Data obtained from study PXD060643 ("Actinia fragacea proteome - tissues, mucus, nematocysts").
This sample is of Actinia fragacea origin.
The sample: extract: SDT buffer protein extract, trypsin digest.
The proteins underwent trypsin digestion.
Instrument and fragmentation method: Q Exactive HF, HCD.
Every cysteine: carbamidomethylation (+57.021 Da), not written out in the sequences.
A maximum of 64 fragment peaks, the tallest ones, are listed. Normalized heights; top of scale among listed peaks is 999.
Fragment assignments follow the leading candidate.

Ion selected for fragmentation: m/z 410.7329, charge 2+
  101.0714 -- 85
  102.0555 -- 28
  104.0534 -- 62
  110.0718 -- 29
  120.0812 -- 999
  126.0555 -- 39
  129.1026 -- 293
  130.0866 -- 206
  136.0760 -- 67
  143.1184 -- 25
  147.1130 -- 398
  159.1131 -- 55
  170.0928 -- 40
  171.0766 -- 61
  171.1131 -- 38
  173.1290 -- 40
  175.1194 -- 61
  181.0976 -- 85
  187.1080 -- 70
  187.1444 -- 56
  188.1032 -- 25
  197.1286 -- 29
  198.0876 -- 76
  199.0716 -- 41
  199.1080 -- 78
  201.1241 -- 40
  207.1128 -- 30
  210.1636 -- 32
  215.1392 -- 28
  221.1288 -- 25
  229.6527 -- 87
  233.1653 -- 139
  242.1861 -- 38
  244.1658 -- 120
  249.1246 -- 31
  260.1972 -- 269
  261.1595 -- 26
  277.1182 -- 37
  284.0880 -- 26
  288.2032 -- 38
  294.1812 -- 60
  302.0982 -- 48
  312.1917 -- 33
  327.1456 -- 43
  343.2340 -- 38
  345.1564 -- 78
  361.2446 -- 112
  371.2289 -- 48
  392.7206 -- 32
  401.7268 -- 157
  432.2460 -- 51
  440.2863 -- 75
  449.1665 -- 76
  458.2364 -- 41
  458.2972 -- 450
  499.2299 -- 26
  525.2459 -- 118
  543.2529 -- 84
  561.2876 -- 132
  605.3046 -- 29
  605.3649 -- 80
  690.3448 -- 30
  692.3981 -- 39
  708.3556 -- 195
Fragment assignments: 147.1130 (y1 +K), 260.1972 (y2 +I), 361.2446 (y3 +T), 458.2972 (y4 +P), 229.6527 (y4 2+), 605.3649 (y5 +F), 692.3981 (y6 +S), 129.1026 (y1-H2O), 130.0866 (y1-NH3), 242.1861 (y2-H2O), 343.2340 (y3-H2O), 440.2863 (y4-H2O), 294.1812 (y5-H2O 2+), 198.0876 (b2-H2O), 199.0716 (b2-NH3), 345.1564 (b3-H2O), 543.2529 (b5-H2O), 101.0714 (a1), 188.1032 (a2), 401.7268 (precursor-H2O 2+), 171.1131 (internal PT-CO), 181.0976 (internal PT-H2O), 187.1444 (internal TI-CO), 197.1286 (internal TI-H2O), 199.1080 (internal PT), 215.1392 (internal TI), 312.1917 (internal PTI), 120.0812 (F immonium)
First choice: QSFPTIK, 0.99
Mods: none; Monoisotopic mass: 819.4491 Da; Precursor error: +2.7 ppm; Cleavages seen: 6 of 6; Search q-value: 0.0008; Order not shown by the fragments: none